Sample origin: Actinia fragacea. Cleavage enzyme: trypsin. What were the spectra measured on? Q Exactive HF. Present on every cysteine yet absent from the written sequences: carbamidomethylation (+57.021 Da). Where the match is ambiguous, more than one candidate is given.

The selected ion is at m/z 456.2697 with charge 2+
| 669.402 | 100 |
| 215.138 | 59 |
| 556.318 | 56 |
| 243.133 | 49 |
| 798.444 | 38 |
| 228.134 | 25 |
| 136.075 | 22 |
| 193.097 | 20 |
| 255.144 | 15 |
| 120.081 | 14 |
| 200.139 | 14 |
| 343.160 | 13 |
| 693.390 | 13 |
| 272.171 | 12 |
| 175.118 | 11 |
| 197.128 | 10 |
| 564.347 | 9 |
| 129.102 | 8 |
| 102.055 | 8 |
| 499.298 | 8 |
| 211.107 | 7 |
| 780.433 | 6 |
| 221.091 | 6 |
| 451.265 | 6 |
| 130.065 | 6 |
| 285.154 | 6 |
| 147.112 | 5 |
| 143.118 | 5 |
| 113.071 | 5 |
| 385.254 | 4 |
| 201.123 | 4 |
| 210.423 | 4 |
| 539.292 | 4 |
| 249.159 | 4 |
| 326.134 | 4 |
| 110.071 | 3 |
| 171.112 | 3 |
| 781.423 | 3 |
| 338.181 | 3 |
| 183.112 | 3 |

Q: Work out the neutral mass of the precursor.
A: By the relation M = (m/z − 1.00728) × 2, M is 910.525 Da.

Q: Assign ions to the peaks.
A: 175.12 -> y1 +R, 272.17 -> y2 +P, 385.25 -> y3 +L, 499.30 -> y4 +N, 556.32 -> y5 +G, 669.40 -> y6 +I, 798.44 -> y7 +E, 243.13 -> b2 +IE, 255.14 -> y2-NH3, 539.29 -> y5-NH3, 780.43 -> y7-H2O, 781.42 -> y7-NH3, 215.14 -> a2, 143.12 -> IG-CO internal, 171.11 -> IG internal, 200.14 -> NL-CO internal, 228.13 -> NL internal, 285.15 -> IGN internal, 102.06 -> immonium E

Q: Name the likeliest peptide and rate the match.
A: IEIGNLPR
Confidence: confident
Alternatives: none found

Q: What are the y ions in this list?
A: y1, y2, y3, y4, y5, y6 and y7.

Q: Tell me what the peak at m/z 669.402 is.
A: The peak at m/z 669.402 is y6: the last 6 residues (IGNLPR), charge 1+.

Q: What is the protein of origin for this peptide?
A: tRNA (uracil(54)-C(5))-methyltransferase (LOC116304821, A0A6P8ITD0, Actinia tenebrosa), residues 196 to 203.